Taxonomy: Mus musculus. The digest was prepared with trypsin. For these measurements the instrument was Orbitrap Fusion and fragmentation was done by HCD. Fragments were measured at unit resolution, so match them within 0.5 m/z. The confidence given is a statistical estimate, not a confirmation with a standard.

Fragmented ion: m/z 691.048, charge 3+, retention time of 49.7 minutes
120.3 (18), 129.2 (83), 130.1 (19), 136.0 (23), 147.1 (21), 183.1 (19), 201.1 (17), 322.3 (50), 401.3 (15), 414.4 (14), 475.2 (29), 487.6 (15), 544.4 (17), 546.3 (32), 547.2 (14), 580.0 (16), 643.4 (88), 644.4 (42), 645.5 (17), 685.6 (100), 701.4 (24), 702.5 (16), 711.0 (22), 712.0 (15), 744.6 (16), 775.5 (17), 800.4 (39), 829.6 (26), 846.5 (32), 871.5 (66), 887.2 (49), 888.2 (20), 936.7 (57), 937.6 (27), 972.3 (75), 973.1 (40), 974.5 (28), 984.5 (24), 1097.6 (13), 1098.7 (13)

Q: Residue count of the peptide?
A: Peptide length = 19 residues.

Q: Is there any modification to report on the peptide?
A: No.

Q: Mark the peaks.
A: y1-H2O 129.2 | y1 147.1 | b2-NH3 183.1 | y9++ 544.4 | y6 775.5 | b8 800.4 | y15++ 829.6 | y7 846.5 | b9 871.5 | y16++ 887.2 | y17++ 936.7 | y18++ 972.3 | y8 974.5 | b10 984.5 | b11 1097.6

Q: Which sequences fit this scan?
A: KAVDEAADALLKAKEELEK
How sure: firm, 99%